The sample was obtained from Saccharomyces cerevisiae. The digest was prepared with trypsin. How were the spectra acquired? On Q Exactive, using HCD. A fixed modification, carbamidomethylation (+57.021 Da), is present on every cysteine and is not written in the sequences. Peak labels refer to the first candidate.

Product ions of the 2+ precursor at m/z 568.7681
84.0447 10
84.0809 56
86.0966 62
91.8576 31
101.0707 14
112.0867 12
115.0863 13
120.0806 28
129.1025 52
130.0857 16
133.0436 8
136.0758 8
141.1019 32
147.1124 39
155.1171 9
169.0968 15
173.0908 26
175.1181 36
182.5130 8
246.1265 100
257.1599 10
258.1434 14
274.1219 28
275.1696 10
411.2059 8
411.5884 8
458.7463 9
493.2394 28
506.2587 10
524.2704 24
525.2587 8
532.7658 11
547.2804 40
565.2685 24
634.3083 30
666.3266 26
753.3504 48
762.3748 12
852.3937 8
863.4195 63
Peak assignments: immonium Q-NH3 (84.0447), immonium L/I (86.0966), immonium Q (101.0707), immonium R-NH3 (112.0867), a1 (133.0436), y1 (175.1181), a2 (246.1265), b2 (274.1219), y5 (547.2804), y6 (634.3083), y7 (762.3748), y8 (863.4195)
Top hit: CLTQSPTSSR
Assignment confidence: 98%
Alternative assignments: nothing close
Elemental formula: C44H77N15O18S; Backbone bonds with an ion: 5 of 9; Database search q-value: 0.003; Protein's organism: Saccharomyces cerevisiae; Neutral mass: 1135.522 Da; Residues the ladder does not order: C1-L2, P6-S9